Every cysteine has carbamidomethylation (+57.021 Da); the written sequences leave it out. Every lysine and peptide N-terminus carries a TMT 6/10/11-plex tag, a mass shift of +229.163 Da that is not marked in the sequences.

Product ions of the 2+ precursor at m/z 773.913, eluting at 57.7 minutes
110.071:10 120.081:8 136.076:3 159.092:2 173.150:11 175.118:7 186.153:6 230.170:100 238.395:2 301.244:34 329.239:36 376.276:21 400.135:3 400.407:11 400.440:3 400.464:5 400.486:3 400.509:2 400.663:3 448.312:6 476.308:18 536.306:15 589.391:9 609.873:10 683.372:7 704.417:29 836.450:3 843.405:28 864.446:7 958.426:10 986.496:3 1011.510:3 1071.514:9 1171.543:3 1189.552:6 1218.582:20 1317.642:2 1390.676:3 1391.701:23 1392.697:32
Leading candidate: VFLDCFCK [99%]
PTMs: only the fixed ones
Elemental formula: C65[13C]8H113N13[15N]2O17S2
Theoretical neutral mass: 1545.8089 Da
Protein match: E3 ubiquitin-protein ligase UBR4 (Ubr4, Q2TL32)
Protein positions: 4668-4675
Protein's organism: Rattus norvegicus
Precursor neutral mass: 1545.811 Da
Stretches of unproven order: none
Fragment assignments:
cleaved tag: 230.17
b1: 329.24
a1: 301.24
b4: 704.42
y4: 843.41
y1: 376.28
y7: 1218.58
b2: 476.31
y2: 536.31
y5: 958.43
b3: 589.39
y6: 1071.51
immonium F: 120.08
y3: 683.37
b5: 864.45
a2: 448.31
b6: 1011.51
a5: 836.45
b7: 1171.54

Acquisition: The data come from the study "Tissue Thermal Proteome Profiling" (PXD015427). Species of origin: Rattus norvegicus. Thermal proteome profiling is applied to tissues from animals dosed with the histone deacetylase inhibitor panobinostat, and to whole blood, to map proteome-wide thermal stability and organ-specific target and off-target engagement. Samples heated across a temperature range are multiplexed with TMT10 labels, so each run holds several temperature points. Proteolysis was carried out with trypsin. Fragmentation by HCD; spectra measured on Q Exactive.